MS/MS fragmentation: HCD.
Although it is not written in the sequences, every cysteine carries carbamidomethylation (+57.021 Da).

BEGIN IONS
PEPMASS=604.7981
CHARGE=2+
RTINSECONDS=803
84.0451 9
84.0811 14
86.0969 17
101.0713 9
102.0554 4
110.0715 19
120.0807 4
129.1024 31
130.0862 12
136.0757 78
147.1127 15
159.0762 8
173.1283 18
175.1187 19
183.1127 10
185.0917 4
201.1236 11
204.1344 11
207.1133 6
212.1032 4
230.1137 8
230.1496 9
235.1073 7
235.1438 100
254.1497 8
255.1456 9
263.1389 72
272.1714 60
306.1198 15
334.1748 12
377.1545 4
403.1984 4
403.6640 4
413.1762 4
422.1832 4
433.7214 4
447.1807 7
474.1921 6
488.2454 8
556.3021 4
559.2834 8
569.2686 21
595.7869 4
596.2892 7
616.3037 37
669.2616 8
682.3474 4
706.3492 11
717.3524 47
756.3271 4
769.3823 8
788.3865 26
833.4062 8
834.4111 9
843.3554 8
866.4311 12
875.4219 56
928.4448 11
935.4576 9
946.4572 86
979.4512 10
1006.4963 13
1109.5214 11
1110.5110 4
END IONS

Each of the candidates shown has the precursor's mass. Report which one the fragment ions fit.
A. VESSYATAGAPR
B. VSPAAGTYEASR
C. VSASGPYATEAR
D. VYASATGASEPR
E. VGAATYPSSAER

D
The b and y ions that match come to 3 for A, 2 for B, 3 for C, 12 for D and 3 for E.

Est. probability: 99%
Ion assignments: imm. E-H2O at 84.05 | imm. E at 102.06 | imm. Y at 136.08 | AS internal at 159.08 | y1 at 175.12 | YA-CO internal at 207.11 | ASA-H2O internal at 212.10 | ASA internal at 230.11 | YA internal at 235.11 | a2 at 235.14 | y2-NH3 at 255.15 | b2 at 263.14 | y2 at 272.17 | b3 at 334.17 | b4-H2O at 403.20 | y4 at 488.25 | y5 at 559.28 | prec-H2O++ at 595.79 | prec-NH3++ at 596.29 | y6 at 616.30 | y7 at 717.35 | y8 at 788.39 | y9 at 875.42 | y10-H2O at 928.44 | y10 at 946.46 | y11 at 1109.52